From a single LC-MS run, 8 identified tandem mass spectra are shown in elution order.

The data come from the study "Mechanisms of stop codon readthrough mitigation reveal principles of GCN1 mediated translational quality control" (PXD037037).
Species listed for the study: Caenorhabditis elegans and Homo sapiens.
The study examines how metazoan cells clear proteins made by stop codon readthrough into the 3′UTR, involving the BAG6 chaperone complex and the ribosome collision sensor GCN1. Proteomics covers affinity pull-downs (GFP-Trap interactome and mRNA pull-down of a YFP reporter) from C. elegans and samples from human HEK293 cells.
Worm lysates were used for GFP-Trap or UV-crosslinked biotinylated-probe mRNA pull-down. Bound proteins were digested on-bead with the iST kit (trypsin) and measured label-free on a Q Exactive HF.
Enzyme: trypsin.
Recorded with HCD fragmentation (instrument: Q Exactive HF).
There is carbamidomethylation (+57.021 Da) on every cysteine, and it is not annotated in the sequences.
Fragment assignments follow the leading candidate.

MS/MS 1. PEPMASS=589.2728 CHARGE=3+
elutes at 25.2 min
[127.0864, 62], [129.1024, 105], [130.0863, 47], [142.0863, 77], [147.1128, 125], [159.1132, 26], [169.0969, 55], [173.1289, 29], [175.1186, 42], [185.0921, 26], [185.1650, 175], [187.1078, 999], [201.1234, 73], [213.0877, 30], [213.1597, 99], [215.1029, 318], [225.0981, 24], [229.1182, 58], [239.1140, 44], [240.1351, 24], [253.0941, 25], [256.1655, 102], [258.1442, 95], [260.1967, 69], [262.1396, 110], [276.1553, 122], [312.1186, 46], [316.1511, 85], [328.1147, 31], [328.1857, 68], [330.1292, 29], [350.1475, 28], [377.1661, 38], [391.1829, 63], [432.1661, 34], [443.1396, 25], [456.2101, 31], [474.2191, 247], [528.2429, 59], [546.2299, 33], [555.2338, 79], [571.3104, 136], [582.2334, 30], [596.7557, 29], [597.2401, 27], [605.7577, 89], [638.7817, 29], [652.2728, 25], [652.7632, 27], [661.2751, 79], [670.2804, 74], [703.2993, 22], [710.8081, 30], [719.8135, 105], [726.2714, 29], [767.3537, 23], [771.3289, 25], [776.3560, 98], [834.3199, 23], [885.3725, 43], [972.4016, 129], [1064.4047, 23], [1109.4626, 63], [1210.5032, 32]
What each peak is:
y1 +K: 147.11
y2 +E: 276.16
y3 +D: 391.18
y4 +H: 528.24
y6 +NE: 771.33
y7 +N: 885.37
y8 +S: 972.40
y9 +H: 1109.46
y9++: 555.23
y10 +T: 1210.50
y10++: 605.76
y11++ +E: 670.28
y12++ +V: 719.81
y13++ +L: 776.36
b2 +DV: 215.10
b3 +L: 328.19
y1-H2O: 129.10
y1-NH3: 130.09
y2-H2O: 258.14
y6-H2O++: 377.17
y9-H2O++: 546.23
y10-H2O++: 596.76
y10-NH3++: 597.24
y11-H2O++: 661.28
y12-H2O++: 710.81
y13-H2O++: 767.35
a2: 187.11
int VL-CO: 185.17
int VE-CO: 201.12
int VL: 213.16
int HS: 225.10
int VE: 229.12
int TH: 239.11
int HD: 253.09
Peptide matches:
- DVLVETHSNNEHDEK [very strong]
Chemical formula: C72H112N22O30
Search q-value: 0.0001
Species: Caenorhabditis elegans
Precursor neutral mass: 1764.797 Da

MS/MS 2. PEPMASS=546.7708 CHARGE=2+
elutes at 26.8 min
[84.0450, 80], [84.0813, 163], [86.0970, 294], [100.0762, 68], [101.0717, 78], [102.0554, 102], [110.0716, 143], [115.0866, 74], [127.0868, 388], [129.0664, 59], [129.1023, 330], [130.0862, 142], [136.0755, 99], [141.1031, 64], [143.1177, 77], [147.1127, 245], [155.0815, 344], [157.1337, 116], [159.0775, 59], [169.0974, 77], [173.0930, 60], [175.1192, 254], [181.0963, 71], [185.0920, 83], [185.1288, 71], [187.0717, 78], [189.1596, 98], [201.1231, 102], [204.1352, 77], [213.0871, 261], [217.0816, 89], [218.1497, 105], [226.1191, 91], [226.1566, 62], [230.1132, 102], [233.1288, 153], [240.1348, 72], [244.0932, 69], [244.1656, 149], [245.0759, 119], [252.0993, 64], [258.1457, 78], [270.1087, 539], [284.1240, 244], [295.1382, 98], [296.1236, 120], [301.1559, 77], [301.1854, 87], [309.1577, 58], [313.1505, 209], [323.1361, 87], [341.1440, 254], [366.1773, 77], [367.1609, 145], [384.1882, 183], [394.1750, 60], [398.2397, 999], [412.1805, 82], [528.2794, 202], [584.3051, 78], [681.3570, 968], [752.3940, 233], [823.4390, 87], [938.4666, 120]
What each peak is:
y1 +K: 147.11
y2 +P: 244.17
y3 +G: 301.19
y4 +P: 398.24
y6 +GE: 584.31
y7 +P: 681.36
y8 +A: 752.39
y9 +A: 823.44
y10 +D: 938.47
b2 +GP: 155.08
b3 +D: 270.11
b4 +A: 341.14
b5 +A: 412.18
y1-H2O: 129.10
y1-NH3: 130.09
y2-H2O: 226.16
b3-H2O: 252.10
b4-H2O: 323.14
b5-H2O: 394.18
a2: 127.09
a4: 313.15
a5: 384.19
int AP-CO: 141.10
int DA-CO: 159.08
int AP: 169.10
int PD-CO: 185.09
int DA: 187.07
int PD: 213.09
int APG: 226.12
int AAP: 240.13
int PDA: 284.12
Imm-E-H2O: 84.05
Imm-K-NH3: 84.08
Imm-E: 102.06
Peptide matches:
- GPDAAPGEPGPK [very strong]
Chemical formula: C47H73N13O17
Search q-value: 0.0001
Species: Caenorhabditis elegans
Precursor neutral mass: 1091.527 Da

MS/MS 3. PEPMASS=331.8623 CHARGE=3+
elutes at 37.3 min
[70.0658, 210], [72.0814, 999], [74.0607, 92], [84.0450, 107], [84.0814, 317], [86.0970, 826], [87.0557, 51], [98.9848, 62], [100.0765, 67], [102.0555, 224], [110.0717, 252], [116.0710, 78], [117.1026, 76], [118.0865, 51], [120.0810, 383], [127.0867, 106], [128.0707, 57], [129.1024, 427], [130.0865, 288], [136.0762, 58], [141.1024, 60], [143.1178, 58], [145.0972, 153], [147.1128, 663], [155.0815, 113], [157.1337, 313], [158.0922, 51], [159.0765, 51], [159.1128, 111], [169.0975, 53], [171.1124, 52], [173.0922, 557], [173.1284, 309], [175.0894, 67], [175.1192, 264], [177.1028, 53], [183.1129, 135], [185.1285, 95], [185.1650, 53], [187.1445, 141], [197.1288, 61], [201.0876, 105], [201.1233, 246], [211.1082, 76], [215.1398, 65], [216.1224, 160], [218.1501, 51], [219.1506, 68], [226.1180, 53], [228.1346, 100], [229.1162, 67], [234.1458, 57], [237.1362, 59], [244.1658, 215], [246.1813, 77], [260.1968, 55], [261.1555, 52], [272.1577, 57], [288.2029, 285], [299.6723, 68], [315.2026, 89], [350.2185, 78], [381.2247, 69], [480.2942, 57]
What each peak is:
y1 +K: 147.11
y1++: 74.06
y2 +P: 244.17
y3 +H: 381.22
y4 +V: 480.29
b2 +AE: 201.09
y1-H2O: 129.10
y1-NH3: 130.09
a2: 173.09
a3: 272.16
int VT-CO: 173.13
int VT-H2O: 183.11
int TL-CO: 187.14
int TL-H2O: 197.13
int VT: 201.12
int TL: 215.14
int VH: 237.14
int LVH: 350.22
Imm-P: 70.07
Imm-V: 72.08
Imm-E-H2O: 84.05
Imm-K-NH3: 84.08
Imm-L/I: 86.10
Imm-E: 102.06
Imm-H: 110.07
Peptide matches:
- AEVTLVHPK [strong]
Chemical formula: C45H76N12O13
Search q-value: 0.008
Species: Caenorhabditis elegans
Precursor neutral mass: 992.565 Da

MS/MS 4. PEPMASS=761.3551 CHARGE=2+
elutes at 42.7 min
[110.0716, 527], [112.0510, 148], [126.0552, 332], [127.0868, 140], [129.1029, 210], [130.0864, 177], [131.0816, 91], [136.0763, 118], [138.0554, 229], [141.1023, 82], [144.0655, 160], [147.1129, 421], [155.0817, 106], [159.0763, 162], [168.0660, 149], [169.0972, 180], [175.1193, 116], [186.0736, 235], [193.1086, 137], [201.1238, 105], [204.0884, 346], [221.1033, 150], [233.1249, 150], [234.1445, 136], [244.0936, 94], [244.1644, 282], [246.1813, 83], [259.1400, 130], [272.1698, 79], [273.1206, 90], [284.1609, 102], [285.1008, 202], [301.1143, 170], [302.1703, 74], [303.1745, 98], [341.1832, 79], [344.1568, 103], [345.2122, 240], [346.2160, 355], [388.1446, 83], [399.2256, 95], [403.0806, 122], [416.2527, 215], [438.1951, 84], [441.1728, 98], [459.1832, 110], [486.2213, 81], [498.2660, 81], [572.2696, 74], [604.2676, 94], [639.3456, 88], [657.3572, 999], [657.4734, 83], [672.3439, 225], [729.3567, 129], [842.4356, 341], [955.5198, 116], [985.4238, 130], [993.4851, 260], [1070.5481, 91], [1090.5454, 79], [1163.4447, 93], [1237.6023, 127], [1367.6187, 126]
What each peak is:
y1 +K: 147.11
y2 +V: 246.18
y10: 1090.55
y11 +F: 1237.60
b2 +HM(+15.99): 285.10
b10: 1163.44
y1-H2O: 129.10
y1-NH3: 130.09
y12-NH3: 1367.62
b2-CH4SO: 221.10
prec-CH4SO++: 729.36
Imm-H: 110.07
Peptide matches:
- HM(+15.99)FASSNNEELVK [strong]
Chemical formula: C64H100N18O23S
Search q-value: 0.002
Species: Caenorhabditis elegans
Precursor neutral mass: 1520.696 Da

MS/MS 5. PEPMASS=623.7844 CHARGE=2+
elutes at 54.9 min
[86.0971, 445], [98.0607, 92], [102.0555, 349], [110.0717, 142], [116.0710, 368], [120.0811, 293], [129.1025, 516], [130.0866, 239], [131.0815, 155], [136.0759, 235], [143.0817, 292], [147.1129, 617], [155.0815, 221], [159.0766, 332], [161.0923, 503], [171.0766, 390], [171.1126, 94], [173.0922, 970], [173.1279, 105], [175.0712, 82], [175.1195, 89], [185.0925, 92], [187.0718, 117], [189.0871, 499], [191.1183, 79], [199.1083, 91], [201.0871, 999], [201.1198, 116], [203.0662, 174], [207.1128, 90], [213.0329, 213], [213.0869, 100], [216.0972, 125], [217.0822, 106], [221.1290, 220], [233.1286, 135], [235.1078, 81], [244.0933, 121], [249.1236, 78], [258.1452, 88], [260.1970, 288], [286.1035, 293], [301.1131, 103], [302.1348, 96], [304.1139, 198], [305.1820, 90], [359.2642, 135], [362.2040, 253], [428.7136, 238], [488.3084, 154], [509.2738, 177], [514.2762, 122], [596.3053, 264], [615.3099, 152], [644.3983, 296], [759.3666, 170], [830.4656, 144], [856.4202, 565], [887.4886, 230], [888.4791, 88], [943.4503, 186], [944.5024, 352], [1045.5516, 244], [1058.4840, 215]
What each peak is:
y1 +K: 147.11
y3 +GT: 305.18
y4 +G: 362.20
y5 +F: 509.27
y6 +S: 596.31
y7 +Y: 759.37
y8 +P: 856.42
y8++: 428.71
y9 +S: 943.45
y10 +D: 1058.48
b2 +ST: 189.09
b3 +D: 304.11
y1-H2O: 129.10
y1-NH3: 130.09
b2-H2O: 171.08
b3-H2O: 286.10
a2: 161.09
int GGT: 216.10
Imm-F: 120.08
Imm-Y: 136.08
Peptide matches:
- STDSPYSFGGTK [very strong]
Chemical formula: C54H79N13O21
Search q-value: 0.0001
Species: Caenorhabditis elegans
Precursor neutral mass: 1245.554 Da
Looks chimeric with: AETGGGEGVEVLK, 2+, precursor 623.32. Ions: b2 201.09, y2 260.20, b3 302.13, y3 359.26, y4 488.31, y6 644.40, y8 830.47, y9 887.49, y10 944.50, y11 1045.55

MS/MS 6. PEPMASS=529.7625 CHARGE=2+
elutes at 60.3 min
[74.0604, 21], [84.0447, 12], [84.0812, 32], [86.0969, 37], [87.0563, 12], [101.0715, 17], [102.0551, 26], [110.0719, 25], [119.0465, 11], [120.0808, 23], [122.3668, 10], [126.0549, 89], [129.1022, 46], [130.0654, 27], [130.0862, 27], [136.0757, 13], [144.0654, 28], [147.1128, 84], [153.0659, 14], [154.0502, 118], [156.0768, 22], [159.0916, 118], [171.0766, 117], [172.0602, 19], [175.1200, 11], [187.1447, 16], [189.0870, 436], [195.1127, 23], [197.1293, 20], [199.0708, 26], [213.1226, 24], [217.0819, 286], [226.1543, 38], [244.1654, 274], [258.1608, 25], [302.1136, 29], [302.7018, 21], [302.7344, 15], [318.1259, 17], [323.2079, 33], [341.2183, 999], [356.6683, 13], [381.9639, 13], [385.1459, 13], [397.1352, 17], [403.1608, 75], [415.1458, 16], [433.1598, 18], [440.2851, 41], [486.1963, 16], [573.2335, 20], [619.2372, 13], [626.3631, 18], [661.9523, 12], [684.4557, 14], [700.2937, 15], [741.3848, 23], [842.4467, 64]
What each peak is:
y1 +K: 147.11
y2 +P: 244.17
y3 +P: 341.22
y4 +V: 440.29
y5 +W: 626.36
y6 +D: 741.38
y7 +T: 842.45
b2 +SE: 217.08
b3 +T: 318.13
b4 +D: 433.16
b5 +W: 619.24
y1-H2O: 129.10
y1-NH3: 130.09
y2-H2O: 226.15
y3-H2O: 323.21
b2-H2O: 199.07
b4-H2O: 415.15
b6-H2O: 700.29
a2: 189.09
int PP: 195.11
int VP: 197.13
int DW: 302.11
int TDW: 403.16
Imm-T: 74.06
Imm-E-H2O: 84.04
Imm-K-NH3: 84.08
Imm-E: 102.06
Imm-W: 159.09
Peptide matches:
- SETDWVPPK [very strong]
Chemical formula: C48H71N11O16
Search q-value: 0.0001
Precursor neutral mass: 1057.510 Da

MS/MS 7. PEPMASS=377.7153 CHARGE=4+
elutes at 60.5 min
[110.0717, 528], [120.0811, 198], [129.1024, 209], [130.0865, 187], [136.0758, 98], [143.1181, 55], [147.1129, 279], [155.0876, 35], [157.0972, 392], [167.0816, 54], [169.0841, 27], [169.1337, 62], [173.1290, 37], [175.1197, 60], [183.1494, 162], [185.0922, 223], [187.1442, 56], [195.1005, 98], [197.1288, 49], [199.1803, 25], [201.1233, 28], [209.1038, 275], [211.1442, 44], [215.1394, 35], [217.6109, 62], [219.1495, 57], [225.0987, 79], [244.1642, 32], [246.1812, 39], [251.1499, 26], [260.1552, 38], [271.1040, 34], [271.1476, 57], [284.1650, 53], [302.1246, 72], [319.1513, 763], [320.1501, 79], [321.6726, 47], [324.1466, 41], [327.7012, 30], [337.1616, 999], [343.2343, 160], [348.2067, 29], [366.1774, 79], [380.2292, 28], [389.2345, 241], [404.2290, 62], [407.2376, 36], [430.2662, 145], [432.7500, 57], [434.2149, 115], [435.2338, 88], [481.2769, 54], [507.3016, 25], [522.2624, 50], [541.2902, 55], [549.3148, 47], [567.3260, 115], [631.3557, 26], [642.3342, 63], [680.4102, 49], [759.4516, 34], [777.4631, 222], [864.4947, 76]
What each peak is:
y1 +K: 147.11
y2 +V: 246.18
y3 +P: 343.23
y4 +S: 430.27
y5 +H: 567.33
y5++: 284.17
y6 +L: 680.41
y7 +P: 777.46
y7++: 389.23
y8 +S: 864.49
y8++: 432.75
y9++ +P: 481.28
b2 +HA: 209.10
b3 +Q: 337.16
b3++: 169.08
b4 +P: 434.21
b4++: 217.61
y1-H2O: 129.10
y1-NH3: 130.09
y5-H2O: 549.31
y7-H2O: 759.45
y7-H2O++: 380.23
b3-H2O: 319.15
int PS-CO: 157.10
int PS-H2O: 167.08
int PV-CO: 169.13
int PL-CO: 183.15
int PS: 185.09
int PV: 197.13
int PL: 211.14
int HS: 225.10
int LH: 251.15
int SPLH: 435.23
int PLHSPV: 631.36
Imm-H: 110.07
Peptide matches:
- HAQPLPSPLHSPVK [very strong]
Chemical formula: C69H110N20O18
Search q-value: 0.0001
Species: Caenorhabditis elegans
Precursor neutral mass: 1506.832 Da

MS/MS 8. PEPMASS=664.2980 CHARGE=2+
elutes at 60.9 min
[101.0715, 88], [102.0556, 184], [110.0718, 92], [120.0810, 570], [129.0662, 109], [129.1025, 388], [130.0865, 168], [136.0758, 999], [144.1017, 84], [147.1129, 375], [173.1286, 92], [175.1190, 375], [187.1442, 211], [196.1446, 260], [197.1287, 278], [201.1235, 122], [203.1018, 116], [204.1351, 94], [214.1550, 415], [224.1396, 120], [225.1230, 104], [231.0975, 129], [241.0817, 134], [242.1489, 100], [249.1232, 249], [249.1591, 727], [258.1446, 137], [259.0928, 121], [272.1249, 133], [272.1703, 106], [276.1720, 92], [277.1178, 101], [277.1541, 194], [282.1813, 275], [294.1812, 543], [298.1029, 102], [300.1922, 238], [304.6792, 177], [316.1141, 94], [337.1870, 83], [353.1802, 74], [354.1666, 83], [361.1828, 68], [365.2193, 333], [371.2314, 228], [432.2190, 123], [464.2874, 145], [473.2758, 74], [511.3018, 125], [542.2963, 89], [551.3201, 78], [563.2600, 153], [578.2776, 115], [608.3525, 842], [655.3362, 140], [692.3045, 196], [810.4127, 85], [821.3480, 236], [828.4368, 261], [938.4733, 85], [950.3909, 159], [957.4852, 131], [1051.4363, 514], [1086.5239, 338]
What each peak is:
y1 +R: 175.12
y3 +AD: 361.18
y4 +A: 432.22
y5 +M: 563.26
y6 +E: 692.30
y7 +E: 821.35
y8 +E: 950.39
y9 +T: 1051.44
b2 +YL: 277.15
a2: 249.16
Imm-E: 102.06
Imm-Y: 136.08
Peptide matches:
- YLTEEEMAADR [very strong]
Chemical formula: C55H86N14O22S
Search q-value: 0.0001
Species: Caenorhabditis elegans
Precursor neutral mass: 1326.581 Da
Looks chimeric with: QIEEGYPPAAPR, 2+, precursor 664.34. Ions: b2 242.15, y2 272.17, y5 511.30, y6 608.35, y8 828.44, y9 957.49, y10 1086.52